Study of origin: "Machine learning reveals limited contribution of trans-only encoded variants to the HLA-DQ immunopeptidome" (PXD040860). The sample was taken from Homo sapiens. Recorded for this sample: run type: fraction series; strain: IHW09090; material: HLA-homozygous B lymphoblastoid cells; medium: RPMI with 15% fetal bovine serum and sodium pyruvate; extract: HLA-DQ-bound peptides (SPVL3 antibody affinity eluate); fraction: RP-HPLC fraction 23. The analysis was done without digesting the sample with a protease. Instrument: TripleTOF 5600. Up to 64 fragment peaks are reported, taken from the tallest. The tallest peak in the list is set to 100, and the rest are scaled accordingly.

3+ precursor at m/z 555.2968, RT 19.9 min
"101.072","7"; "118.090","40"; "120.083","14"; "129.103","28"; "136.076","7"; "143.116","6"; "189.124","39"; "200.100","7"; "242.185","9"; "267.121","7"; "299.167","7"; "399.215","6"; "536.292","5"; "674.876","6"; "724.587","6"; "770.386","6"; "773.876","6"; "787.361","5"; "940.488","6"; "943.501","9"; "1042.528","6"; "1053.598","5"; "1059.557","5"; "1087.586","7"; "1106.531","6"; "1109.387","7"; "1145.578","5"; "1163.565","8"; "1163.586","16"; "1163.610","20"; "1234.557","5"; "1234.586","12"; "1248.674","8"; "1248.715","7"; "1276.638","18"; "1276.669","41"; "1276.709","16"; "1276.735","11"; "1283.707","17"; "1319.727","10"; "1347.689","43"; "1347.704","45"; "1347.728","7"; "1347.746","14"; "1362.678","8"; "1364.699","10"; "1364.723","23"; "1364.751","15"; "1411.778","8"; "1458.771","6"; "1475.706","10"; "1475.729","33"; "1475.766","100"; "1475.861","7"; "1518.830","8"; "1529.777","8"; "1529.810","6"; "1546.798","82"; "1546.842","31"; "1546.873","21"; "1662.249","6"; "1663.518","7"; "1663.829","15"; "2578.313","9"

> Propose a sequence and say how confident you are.
LKM[Oxidation]FGIDRDAIAQAV [99%]

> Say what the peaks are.
189.124 (y_2); 242.185 (b_2); 536.292 (b_4); 1163.586 (b_10); 1276.669 (b_11); 1347.704 (b_12); 1475.766 (b_13); 1546.798 (b_14); 940.488 (y_9-H2O); 1145.578 (b_10-H2O); 1283.707 (b_12-CH4SO); 1529.777 (b_14-NH3); 1248.674 (a_11); 101.072 (imm Q); 120.083 (imm F)

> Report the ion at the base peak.
It is b_13 at m/z 1475.766: the first 13 residues (LKMFGIDRDAIAQ), charge 1+.